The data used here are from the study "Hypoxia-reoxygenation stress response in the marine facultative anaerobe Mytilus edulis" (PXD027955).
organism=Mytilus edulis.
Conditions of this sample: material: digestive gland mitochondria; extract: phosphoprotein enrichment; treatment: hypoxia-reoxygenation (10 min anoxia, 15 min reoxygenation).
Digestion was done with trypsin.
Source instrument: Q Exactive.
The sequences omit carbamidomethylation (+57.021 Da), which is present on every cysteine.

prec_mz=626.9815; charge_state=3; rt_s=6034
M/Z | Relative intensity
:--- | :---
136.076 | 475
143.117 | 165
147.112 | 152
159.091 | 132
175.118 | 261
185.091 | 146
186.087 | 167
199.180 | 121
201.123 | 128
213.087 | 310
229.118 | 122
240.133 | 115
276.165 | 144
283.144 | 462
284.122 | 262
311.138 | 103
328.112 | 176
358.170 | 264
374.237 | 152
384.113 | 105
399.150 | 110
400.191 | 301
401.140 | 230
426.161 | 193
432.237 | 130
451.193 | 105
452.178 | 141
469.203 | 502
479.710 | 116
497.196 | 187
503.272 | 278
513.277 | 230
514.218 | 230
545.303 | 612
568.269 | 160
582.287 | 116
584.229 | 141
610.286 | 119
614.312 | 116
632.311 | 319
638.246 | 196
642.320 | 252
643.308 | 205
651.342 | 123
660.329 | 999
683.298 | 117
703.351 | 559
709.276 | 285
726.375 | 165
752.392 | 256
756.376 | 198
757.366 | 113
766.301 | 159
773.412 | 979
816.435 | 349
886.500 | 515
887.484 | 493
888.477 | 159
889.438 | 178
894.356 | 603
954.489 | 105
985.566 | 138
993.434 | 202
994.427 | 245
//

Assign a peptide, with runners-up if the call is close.
  FYDPDAGQVLLDGNNIK [near certain, 99%]

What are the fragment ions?
660.33: y6
773.41: y7
545.30: y5
894.36: b8
886.50: y8
469.20: int. PDAGQ
136.08: Imm-Y
283.14: a2
213.09: int. DP
709.28: b6
284.12: int. PDA
642.32: y6-H2O
401.14: int. DGNN
643.31: y6-NH3
993.43: b9
756.38: y7-NH3
638.25: b5
426.16: b3
328.11: int. DPD
186.09: int. GQ
568.27: int. PDAGQV
766.30: b7
374.24: y3
147.11: y1
185.09: int. DP-CO
985.57: y9
201.12: int. LD-CO
229.12: int. LD
399.15: int. DPDA
311.14: b2

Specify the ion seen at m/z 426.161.
For m/z 426.161, the assignment is b3: the first 3 residues (FYD), charge 1+.

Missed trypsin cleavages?
Zero missed sites.

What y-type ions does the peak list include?
y1, y3, y5, y6, y7, y8 and y9.

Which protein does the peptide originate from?
ABCB1 (MEDL_34698, A0A8S3SN35), residues 258 to 274 (other genes whose proteins hold it: 2).